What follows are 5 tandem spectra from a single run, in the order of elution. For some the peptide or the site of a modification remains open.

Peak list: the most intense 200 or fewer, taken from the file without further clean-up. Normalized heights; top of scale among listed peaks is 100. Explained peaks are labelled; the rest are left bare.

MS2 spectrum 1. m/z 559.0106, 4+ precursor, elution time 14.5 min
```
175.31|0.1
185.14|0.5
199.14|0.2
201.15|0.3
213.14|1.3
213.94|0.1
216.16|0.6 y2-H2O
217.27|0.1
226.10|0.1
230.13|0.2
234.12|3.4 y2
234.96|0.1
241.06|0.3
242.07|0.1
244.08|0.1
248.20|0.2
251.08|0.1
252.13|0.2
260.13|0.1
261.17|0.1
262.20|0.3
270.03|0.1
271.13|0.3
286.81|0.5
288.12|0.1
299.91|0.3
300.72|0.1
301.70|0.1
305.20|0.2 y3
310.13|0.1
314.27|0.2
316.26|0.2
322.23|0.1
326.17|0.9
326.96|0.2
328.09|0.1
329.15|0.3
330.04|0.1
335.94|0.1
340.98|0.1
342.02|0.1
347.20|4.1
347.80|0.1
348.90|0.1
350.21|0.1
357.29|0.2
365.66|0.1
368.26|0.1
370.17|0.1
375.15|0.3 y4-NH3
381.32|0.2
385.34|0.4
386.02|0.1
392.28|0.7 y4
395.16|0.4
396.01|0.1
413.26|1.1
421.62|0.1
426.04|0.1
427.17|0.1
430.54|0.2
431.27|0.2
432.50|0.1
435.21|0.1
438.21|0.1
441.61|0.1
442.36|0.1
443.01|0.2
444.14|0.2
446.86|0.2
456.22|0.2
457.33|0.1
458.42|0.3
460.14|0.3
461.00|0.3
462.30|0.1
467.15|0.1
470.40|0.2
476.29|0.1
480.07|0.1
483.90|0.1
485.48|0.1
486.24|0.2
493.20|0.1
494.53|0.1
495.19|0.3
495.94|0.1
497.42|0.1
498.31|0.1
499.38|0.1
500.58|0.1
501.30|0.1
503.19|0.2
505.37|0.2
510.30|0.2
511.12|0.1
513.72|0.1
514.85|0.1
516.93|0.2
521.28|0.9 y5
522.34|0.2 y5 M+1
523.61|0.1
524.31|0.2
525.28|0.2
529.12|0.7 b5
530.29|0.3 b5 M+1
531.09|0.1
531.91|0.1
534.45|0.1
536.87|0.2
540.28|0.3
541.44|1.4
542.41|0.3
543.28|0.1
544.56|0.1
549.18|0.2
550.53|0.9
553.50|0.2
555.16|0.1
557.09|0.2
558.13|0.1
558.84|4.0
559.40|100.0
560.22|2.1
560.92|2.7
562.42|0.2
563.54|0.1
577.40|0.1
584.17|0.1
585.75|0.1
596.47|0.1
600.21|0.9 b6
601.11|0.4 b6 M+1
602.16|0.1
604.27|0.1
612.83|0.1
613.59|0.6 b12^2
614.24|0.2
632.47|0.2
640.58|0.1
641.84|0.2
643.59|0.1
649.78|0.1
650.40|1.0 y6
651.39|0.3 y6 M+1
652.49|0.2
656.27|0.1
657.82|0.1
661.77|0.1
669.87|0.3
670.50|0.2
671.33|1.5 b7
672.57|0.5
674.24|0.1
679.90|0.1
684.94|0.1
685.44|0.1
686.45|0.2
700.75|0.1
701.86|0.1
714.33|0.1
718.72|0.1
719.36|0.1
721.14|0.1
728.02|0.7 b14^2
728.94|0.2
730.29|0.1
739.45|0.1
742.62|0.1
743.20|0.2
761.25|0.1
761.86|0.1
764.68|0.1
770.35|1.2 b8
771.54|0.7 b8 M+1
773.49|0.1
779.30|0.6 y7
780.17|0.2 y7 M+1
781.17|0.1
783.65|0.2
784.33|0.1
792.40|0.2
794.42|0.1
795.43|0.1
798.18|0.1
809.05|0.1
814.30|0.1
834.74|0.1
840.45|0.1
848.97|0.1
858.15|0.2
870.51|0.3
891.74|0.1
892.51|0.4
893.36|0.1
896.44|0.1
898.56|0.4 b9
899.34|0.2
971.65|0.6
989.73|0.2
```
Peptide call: ADRDAAAVKPTENN(deam)EEESASK
Assignment confidence: 0.55
Other possibilities: ADRDAAAVKPTEN(deam)NEEESASK (0.30)
From protein: Eukaryotic translation initiation factor 5B (Eif5b, Q05D44)

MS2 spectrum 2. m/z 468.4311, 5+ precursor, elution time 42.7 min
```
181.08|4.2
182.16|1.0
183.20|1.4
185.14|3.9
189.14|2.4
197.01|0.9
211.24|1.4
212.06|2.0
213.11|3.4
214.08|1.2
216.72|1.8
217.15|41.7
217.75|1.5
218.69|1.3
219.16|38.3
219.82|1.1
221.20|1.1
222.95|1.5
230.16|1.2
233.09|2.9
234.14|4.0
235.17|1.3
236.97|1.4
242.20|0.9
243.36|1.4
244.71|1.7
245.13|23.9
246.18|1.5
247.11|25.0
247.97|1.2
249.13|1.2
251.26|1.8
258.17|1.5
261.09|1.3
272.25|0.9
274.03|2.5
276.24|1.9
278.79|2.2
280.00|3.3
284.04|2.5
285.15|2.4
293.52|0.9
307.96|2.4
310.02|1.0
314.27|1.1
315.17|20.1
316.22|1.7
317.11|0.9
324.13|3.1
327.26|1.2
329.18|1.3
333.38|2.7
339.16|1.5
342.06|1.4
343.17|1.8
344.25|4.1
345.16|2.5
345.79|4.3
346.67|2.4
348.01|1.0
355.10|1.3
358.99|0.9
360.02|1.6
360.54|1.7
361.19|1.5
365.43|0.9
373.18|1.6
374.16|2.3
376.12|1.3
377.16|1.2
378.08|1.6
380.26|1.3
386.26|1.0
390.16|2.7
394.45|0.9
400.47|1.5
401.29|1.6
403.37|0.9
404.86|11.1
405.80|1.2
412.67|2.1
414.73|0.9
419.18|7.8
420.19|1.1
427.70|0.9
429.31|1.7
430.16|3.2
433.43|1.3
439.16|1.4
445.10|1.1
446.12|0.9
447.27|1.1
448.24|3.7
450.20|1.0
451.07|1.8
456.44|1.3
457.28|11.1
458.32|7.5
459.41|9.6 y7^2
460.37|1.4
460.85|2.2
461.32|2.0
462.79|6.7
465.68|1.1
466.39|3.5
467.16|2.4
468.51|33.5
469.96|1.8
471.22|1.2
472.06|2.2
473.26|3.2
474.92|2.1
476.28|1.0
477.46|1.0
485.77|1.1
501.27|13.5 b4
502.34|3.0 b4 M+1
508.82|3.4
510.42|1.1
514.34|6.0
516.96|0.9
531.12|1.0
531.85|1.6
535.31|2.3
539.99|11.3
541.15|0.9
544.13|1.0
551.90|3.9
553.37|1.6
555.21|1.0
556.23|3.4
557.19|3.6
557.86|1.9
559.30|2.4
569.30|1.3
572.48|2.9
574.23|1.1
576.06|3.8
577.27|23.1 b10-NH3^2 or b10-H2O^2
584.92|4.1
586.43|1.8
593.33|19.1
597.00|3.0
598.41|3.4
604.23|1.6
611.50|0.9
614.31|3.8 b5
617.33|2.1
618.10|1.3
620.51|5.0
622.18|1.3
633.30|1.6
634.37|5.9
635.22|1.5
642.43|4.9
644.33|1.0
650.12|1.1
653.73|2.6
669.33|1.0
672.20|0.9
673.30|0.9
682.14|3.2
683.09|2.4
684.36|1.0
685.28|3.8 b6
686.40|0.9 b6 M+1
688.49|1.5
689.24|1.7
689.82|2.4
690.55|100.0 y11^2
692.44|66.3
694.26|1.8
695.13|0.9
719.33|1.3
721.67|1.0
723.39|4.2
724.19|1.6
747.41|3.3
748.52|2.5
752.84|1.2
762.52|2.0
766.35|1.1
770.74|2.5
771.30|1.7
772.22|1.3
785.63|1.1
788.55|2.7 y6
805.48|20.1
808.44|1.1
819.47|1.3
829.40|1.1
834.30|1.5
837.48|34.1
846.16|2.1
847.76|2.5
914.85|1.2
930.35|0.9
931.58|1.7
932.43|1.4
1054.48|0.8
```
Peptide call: DRTQIAIC(cam)PN(deam)NHEVHIYEK
Assignment confidence: 0.65
Other possibilities: DRTQIAIC(cam)PNN(deam)HEVHIYEK (0.30)

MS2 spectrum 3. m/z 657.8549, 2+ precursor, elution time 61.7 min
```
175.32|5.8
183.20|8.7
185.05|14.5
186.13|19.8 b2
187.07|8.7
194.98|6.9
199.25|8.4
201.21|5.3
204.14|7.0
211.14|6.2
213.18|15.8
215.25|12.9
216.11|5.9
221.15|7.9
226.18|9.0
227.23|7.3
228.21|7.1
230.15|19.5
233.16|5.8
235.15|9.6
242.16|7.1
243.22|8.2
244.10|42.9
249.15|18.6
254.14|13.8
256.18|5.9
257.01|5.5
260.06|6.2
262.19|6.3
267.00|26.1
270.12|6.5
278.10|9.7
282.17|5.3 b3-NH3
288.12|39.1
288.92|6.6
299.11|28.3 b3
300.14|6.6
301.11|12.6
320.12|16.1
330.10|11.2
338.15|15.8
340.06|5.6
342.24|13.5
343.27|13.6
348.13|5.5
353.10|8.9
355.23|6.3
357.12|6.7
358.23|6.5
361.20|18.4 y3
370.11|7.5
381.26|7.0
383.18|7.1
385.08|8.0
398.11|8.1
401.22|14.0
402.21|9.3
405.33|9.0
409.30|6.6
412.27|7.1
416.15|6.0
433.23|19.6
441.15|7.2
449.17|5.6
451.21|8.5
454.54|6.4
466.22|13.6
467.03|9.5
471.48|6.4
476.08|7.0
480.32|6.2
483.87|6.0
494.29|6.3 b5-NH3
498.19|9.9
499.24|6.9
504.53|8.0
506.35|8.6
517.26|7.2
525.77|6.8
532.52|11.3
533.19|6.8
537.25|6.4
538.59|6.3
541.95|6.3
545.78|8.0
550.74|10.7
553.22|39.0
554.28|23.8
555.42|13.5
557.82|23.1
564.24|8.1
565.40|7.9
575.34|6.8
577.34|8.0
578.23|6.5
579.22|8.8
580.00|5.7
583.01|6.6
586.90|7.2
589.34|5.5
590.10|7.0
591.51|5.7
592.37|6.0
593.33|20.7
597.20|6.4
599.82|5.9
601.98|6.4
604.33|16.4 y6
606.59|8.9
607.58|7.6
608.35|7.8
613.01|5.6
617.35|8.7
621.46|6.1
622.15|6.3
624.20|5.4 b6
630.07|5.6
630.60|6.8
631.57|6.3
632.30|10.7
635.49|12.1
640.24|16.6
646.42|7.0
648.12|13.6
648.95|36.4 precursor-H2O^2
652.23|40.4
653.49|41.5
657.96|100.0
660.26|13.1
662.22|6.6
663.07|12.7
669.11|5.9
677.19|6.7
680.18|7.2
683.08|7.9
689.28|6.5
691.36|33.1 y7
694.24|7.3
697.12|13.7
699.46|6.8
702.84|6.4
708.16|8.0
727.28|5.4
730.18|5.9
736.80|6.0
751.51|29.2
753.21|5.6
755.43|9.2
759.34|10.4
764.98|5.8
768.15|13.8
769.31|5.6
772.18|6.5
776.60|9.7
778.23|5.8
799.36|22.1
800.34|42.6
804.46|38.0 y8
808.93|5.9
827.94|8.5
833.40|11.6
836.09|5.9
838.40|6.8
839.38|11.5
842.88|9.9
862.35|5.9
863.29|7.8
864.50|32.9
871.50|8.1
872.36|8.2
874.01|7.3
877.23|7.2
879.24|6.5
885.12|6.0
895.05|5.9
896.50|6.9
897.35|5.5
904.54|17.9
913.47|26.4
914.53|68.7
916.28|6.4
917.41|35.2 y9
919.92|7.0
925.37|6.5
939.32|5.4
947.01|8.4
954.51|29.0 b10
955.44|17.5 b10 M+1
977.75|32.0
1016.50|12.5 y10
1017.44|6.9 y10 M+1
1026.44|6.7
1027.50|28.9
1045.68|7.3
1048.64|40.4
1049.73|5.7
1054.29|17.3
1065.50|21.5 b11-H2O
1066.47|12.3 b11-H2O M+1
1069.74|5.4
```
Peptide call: ANLVLLSGAN(deam)EGR
Assignment confidence: 0.99
Mass error: +1.0 ppm
Matched intensity: 14%
From protein: Nardilysin (Nrdc, Q8BHG1)
Residues the ladder does not order: A1-N2, G8-N10, E11-R13

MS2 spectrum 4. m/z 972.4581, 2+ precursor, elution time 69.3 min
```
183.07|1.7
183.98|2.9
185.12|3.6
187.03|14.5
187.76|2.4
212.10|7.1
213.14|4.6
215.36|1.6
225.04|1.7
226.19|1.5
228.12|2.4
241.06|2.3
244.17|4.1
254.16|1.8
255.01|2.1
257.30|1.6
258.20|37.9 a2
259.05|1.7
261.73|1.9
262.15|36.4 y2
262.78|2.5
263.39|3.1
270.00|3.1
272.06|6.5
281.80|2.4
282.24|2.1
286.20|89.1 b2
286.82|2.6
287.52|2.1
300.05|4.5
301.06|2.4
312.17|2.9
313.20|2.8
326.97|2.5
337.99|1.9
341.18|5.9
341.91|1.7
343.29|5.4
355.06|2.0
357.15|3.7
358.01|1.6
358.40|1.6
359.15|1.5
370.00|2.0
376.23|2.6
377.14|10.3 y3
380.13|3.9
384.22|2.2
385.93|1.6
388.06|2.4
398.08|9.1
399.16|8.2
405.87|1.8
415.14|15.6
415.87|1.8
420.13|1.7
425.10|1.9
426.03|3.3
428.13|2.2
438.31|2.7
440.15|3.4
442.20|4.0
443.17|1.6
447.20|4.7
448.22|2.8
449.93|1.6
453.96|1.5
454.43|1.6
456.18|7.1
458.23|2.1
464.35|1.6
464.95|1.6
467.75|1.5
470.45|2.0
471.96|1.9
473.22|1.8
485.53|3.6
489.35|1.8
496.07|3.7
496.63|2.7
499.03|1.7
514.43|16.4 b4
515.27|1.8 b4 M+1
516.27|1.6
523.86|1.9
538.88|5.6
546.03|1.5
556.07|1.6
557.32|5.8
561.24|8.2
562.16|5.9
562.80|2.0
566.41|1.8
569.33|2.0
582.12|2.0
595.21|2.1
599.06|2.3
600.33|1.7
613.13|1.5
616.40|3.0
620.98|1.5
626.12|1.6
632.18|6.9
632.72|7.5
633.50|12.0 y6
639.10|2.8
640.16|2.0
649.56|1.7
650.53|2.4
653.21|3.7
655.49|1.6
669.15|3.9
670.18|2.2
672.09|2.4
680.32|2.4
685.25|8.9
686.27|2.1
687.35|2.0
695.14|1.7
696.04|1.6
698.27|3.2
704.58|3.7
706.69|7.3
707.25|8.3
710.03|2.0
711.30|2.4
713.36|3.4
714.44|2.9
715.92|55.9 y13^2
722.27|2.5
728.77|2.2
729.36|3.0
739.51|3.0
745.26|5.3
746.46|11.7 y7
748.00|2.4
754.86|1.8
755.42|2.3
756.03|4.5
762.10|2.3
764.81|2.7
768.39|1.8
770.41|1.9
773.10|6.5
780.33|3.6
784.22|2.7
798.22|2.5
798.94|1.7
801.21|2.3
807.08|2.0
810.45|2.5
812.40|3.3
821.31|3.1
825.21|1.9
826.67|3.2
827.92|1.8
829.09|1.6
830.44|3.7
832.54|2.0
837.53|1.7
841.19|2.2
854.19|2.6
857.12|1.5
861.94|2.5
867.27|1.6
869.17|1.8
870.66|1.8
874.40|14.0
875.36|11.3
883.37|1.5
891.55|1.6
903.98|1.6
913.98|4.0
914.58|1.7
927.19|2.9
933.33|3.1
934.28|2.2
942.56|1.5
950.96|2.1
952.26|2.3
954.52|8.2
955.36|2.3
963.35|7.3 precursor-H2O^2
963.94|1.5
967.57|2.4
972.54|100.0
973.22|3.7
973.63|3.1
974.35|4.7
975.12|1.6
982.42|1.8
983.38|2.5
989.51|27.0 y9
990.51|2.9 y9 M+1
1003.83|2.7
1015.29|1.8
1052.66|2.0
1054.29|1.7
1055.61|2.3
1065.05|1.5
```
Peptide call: VWLDPNETNEIANAN(deam)SR
Assignment confidence: 0.85
Mass error: -0.2 ppm
Matched intensity: 31%
From protein: Large ribosomal subunit protein eL19 (Rpl19, P84099)
Residues the ladder does not order: V1-W2, L3-D4, P5-T8, N9-E10, A12-A14, S16-R17

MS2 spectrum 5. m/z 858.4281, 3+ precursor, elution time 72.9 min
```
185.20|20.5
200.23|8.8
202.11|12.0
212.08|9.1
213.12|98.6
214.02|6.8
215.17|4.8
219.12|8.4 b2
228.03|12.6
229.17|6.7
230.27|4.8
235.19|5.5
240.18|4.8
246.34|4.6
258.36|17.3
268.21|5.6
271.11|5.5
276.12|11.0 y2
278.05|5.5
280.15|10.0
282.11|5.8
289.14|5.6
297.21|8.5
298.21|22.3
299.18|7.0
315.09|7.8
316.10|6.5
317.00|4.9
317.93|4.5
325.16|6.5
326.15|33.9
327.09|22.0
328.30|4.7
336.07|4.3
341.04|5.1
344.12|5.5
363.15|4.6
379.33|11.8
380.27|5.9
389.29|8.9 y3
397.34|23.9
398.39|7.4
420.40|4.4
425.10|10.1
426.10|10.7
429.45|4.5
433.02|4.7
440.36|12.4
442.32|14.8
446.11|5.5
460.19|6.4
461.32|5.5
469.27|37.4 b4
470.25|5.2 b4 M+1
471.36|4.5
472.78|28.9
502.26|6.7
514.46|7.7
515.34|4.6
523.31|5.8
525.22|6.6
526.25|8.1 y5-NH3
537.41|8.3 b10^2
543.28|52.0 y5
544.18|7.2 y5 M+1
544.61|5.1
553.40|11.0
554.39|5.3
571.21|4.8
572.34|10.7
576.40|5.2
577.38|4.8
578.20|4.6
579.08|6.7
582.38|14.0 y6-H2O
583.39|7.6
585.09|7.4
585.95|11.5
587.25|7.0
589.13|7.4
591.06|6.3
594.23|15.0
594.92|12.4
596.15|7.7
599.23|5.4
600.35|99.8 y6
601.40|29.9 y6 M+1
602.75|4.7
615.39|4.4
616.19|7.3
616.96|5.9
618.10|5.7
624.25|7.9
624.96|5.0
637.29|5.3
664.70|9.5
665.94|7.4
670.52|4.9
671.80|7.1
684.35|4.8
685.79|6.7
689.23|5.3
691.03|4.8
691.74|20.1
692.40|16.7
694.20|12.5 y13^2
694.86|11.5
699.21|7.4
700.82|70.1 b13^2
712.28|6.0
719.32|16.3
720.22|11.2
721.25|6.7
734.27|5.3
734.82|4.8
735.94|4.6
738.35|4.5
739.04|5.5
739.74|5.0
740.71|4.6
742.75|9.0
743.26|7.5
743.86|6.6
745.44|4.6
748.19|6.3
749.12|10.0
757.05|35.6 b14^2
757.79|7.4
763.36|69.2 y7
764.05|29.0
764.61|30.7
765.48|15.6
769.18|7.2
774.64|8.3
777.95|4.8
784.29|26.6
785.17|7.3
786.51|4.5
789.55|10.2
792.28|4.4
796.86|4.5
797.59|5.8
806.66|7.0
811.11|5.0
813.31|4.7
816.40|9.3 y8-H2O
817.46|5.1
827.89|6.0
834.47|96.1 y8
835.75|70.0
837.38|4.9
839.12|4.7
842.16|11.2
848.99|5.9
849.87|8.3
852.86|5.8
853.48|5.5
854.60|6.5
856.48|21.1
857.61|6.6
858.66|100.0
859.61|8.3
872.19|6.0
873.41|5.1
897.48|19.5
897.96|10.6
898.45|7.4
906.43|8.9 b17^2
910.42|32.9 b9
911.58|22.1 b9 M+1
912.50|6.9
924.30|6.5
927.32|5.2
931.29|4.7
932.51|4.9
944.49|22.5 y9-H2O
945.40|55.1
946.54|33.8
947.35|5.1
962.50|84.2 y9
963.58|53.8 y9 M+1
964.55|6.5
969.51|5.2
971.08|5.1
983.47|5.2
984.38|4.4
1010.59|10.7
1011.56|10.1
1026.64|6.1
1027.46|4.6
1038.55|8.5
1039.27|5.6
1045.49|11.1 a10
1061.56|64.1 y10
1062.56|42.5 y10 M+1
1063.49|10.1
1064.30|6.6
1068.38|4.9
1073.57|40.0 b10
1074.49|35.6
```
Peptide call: AFIHPATGDYNPDLVQAYGPGLEK
Assignment confidence: 0.99
Mass error: +1.0 ppm
Matched intensity: 35%
From protein: Filamin-B (Flnb, Q80X90)
Residues the ladder does not order: A1-F2, I3-H4, P5-D9, P12-D13, P20-G21, E23-K24

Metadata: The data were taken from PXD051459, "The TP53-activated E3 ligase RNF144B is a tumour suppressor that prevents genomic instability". The sample material stems from Mus musculus. Recorded for this sample: material: oncogene-expressing (E1A, HRas G12V) mouse embryonic fibroblasts; genotype: Rnf144b knockdown (shRNA); medium: DMEM with 10% FBS. Protein cleavage by trypsin. Note that the data were acquired on Orbitrap Eclipse with HCD fragmentation. Low-resolution MS/MS; allow 0.5 m/z on fragment masses.